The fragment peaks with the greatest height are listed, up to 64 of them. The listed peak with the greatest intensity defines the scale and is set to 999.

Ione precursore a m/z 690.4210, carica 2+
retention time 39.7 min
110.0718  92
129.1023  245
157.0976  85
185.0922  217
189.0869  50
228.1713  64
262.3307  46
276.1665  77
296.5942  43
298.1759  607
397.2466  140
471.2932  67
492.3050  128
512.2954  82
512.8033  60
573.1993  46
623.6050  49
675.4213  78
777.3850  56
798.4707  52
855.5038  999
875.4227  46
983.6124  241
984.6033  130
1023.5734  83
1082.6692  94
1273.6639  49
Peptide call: [Delta:H(2)C(2)]-SALVKPVTINVGR [tentative, 40%]
Neutral mass: 1378.827 Da
Marked peaks:
110.0718  92 (none)
129.1023  245 (none)
157.0976  85 (a2)
185.0922  217 (b2)
189.0869  50 (none)
228.1713  64 (int VK)
262.3307  46 (none)
276.1665  77 (none)
296.5942  43 (none)
298.1759  607 (b3)
397.2466  140 (b4)
471.2932  67 (none)
492.3050  128 (y9 2+)
512.2954  82 (none)
512.8033  60 (none)
573.1993  46 (none)
623.6050  49 (none)
675.4213  78 (none)
777.3850  56 (none)
798.4707  52 (none)
855.5038  999 (y8)
875.4227  46 (none)
983.6124  241 (y9)
984.6033  130 (none)
1023.5734  83 (none)
1082.6692  94 (y10)
1273.6639  49 (none)

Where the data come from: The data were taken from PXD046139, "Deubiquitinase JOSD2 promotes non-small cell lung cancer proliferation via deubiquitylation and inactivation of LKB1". The material is from Homo sapiens. Protein digestion was performed with trypsin. Spectra were recorded on Q Exactive Plus using HCD fragmentation.